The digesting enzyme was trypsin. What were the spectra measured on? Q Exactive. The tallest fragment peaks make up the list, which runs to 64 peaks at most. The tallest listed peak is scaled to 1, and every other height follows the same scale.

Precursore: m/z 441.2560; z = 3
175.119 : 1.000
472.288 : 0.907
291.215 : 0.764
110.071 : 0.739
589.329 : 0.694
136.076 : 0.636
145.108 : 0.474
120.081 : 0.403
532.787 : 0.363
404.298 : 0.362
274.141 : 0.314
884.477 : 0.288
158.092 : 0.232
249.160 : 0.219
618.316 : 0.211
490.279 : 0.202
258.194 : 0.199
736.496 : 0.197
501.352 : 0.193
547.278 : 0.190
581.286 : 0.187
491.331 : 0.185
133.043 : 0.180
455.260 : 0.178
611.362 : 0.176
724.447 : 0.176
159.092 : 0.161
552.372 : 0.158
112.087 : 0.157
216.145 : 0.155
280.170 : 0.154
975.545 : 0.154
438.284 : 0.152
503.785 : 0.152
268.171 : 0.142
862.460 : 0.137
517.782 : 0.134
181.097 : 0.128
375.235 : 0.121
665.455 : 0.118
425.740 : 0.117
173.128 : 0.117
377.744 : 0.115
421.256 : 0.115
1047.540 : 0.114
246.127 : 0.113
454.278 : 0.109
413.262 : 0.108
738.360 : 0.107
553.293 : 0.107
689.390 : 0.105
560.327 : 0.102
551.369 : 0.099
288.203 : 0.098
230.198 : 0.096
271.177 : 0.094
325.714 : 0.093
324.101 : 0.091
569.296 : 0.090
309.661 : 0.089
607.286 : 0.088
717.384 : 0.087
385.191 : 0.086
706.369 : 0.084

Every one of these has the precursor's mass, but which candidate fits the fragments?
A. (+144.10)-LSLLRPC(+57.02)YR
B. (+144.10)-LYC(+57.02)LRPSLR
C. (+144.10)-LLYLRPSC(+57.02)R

B

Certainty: very strong
Fragment annotation: {"R-NH3 immonium": 112.09, "C(cam) immonium": 133.04, "Y immonium": 136.08, "cleaved tag": 145.11, "y_1-NH3": 158.09, "y_1": 175.12, "a_1": 230.20, "b_1": 258.19, "y_2-NH3": 271.18, "y_2": 288.20, "y_3": 375.24, "b_2": 421.26, "b_5^2": 425.74, "y_4-H2O": 454.28, "y_4-NH3": 455.26, "y_4": 472.29, "b_7^2": 517.78, "y_8^2": 532.79, "a_3": 553.29, "b_3": 581.29, "y_5-NH3": 611.36, "y_6-NH3": 724.45, "y_7-NH3": 884.48, "y_8-NH3": 1047.54}